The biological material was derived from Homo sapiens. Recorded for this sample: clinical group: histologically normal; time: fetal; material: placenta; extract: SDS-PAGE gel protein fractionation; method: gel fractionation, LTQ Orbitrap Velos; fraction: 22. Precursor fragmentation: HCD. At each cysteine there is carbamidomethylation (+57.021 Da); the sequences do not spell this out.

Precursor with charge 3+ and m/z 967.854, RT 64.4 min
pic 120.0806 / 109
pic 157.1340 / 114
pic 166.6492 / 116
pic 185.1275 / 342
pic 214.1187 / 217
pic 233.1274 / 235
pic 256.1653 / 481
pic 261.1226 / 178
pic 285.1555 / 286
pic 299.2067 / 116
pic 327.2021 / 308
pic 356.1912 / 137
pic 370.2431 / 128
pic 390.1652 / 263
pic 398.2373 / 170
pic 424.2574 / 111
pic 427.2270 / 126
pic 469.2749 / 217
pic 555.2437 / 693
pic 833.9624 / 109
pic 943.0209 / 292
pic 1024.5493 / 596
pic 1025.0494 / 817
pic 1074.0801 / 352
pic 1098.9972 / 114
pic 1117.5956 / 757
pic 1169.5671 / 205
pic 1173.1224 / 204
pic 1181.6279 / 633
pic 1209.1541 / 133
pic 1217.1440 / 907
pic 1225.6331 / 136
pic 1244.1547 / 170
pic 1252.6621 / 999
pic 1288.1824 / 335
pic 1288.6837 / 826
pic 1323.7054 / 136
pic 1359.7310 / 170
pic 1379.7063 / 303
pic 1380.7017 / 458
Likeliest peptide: [Acetyl]-AAAAAAAQSVYAFSARPLAGGEPVSLGSLR
Estimated confidence: 90%
Could also be: none
Modified residues: acetylation on the N-terminus | Molecular formula: C128H205N37O40 | Calculated monoisotopic mass: 2900.5145 Da | Bond coverage: 10 of 29 | From protein: Glutathione peroxidase 1 (GPX1, P07203) | Position in protein: 7-36 | Organism: Homo sapiens | Observed mass: 2900.540 Da | Order not fixed by the main ion series: A1-A3, A12-F13, S14-R30
Matched peaks:
* 120.0806 = imm. F
* 157.1340 = internal-LA-CO
* 185.1275 = internal-LA
* 214.1187 = internal-AAA
* 285.1555 = internal-AAAA
* 833.9624 = y17^2
* 943.0209 = y19^2
* 1024.5493 = y20^2
* 1025.0494 = y20^2 13C
* 1074.0801 = y21^2
* 1117.5956 = y22^2
* 1173.1224 = y23-NH3^2
* 1181.6279 = y23^2
* 1217.1440 = y24^2
* 1244.1547 = y25-NH3^2
* 1252.6621 = y25^2
* 1288.1824 = y26^2
* 1288.6837 = y26^2 13C
* 1323.7054 = y27^2